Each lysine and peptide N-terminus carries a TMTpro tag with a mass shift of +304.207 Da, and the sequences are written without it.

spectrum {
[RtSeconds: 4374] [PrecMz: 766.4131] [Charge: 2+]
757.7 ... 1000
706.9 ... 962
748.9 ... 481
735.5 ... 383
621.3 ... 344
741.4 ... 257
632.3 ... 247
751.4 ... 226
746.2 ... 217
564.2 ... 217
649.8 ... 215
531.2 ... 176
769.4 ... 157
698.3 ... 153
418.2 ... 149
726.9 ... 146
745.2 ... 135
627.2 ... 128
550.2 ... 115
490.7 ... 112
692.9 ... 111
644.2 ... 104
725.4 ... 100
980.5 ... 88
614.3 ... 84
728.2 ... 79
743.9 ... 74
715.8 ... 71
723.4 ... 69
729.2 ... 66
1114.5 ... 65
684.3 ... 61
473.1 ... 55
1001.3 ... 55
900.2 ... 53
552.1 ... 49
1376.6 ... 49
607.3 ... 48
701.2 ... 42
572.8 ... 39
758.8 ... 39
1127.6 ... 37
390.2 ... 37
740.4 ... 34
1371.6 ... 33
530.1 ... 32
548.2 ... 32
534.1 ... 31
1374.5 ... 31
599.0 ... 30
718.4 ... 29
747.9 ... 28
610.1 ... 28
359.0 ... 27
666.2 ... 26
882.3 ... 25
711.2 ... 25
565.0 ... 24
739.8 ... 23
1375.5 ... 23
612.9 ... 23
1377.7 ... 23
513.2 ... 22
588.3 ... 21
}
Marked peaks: 552.1 -> y5 | 666.2 -> y6 +N | 900.2 -> y8 +HP | 1001.3 -> y9 +T | 1114.5 -> y10 +I | 418.2 -> b1 +I | 531.2 -> b2 +I | 632.3 -> b3 +T | 769.4 -> b4 +H | 980.5 -> b6 +PN | 490.7 -> b6^2+ | 1127.6 -> b7 +F | 564.2 -> b7^2+ | 621.3 -> b8^2+ +N | 649.8 -> b9^2+ +G | 706.9 -> b10^2+ +N | 534.1 -> y5-H2O | 745.2 -> y7-H2O | 746.2 -> y7-NH3 | 882.3 -> y8-H2O | 614.3 -> b3-H2O | 751.4 -> b4-H2O | 390.2 -> a1 | 741.4 -> a4 | 757.7 -> parent-H2O^2+
Sequence: IITHPNFNGNT, almost certain
Modifications: only the fixed ones
Monoisotopic mass: 1530.8115 Da
Protein: Trypsin (P00761)
Organism: Sus scrofa
Precursor neutral mass: 1530.812 Da
Specificity: one end was not made by the enzyme

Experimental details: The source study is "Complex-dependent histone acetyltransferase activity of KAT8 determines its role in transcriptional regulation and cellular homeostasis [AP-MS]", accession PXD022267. This sample is of Homo sapiens origin. Sample conditions: strain: THP-1; material: cells, anti-FLAG immunoprecipitate; treatment: anti-FLAG pull-down; mixed bait: parental, FLAG-KANSL2, FLAG-KANSL3, FLAG-KAT8. The sample was digested using trypsin. These are CID spectra acquired on Orbitrap Fusion Lumos. MS2 resolution: low (0.5 m/z tolerance).